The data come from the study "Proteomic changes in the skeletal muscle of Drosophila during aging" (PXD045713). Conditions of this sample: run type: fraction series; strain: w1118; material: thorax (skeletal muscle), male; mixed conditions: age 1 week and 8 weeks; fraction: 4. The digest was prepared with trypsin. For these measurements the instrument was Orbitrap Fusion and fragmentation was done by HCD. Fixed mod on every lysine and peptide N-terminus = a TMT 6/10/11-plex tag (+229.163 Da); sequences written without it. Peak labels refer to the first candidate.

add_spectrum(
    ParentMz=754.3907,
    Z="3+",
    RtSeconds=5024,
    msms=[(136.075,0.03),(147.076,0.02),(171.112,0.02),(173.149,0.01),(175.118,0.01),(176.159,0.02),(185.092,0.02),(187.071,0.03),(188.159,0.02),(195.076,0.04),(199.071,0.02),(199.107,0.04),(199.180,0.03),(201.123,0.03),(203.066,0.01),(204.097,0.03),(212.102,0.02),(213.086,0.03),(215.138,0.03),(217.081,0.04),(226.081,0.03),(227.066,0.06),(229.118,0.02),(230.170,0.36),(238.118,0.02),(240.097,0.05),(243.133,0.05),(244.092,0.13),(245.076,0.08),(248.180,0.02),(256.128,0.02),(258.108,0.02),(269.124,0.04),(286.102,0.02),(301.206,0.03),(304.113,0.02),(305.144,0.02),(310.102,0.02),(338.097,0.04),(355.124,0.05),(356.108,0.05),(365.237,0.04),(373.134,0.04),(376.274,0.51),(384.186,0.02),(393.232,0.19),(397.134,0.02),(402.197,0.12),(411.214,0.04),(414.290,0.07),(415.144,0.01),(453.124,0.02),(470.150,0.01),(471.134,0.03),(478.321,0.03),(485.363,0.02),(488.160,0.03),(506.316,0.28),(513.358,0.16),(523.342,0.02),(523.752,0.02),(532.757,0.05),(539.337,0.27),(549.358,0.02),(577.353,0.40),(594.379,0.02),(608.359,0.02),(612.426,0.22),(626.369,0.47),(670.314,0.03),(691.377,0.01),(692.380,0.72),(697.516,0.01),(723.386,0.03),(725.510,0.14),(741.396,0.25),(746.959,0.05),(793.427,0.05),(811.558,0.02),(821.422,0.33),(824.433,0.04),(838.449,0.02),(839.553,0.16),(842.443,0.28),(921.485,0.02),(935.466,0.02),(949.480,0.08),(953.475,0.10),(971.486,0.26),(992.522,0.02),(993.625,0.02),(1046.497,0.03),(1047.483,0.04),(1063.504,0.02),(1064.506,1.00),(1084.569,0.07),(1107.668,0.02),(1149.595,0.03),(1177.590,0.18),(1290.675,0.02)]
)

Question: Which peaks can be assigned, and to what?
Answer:
| m/z | ion |
|---|---|
| 376.27 | y1 +K |
| 539.34 | y2 +Y |
| 626.37 | y3 +S |
| 741.40 | y4 +D |
| 842.44 | y5 +T |
| 971.49 | y6 +E |
| 1084.57 | y7 +I |
| 393.23 | b1 +Y |
| 506.32 | b2 +L |
| 577.35 | b3 +A |
| 692.38 | b4 +D |
| 821.42 | b5 +E |
| 949.48 | b6 +Q |
| 1064.51 | b7 +D |
| 1177.59 | b8 +L |
| 1290.68 | b9 +I |
| 608.36 | y3-H2O |
| 723.39 | y4-H2O |
| 824.43 | y5-H2O |
| 953.48 | y6-H2O |
| 1046.50 | b7-H2O |
| 1047.48 | b7-NH3 |
| 365.24 | a1 |
| 478.32 | a2 |
| 549.36 | a3 |
| 793.43 | a5 |
| 921.49 | a6 |
| 1149.60 | a8 |
| 187.07 | int(AD) |
| 199.07 | int(TD-H2O) |
| 201.12 | int(DL-CO) |
| 203.07 | int(DS) |
| 215.14 | int(IE-CO) |
| 217.08 | int(TD) |
| 227.07 | int(DE-H2O) |
| 229.12 | int(DL) |
| 240.10 | int(EQ-H2O) |
| 243.13 | int(IE) |
| 244.09 | int(QD) |
| 245.08 | int(DE) |
| 258.11 | int(EQ) |
| 286.10 | int(TDS-H2O) |
| 304.11 | int(TDS) |
| 355.12 | int(DEQ-H2O) |
| 373.13 | int(DEQ) |
| 488.16 | int(DEQD) |
| 136.08 | immonium Y |
| 230.17 | whole tag |

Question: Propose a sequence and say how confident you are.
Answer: YLADEQDLIETDSYK (99%)

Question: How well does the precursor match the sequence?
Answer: Compared with the calculated m/z (754.3912), the error amounts to -0.6 ppm.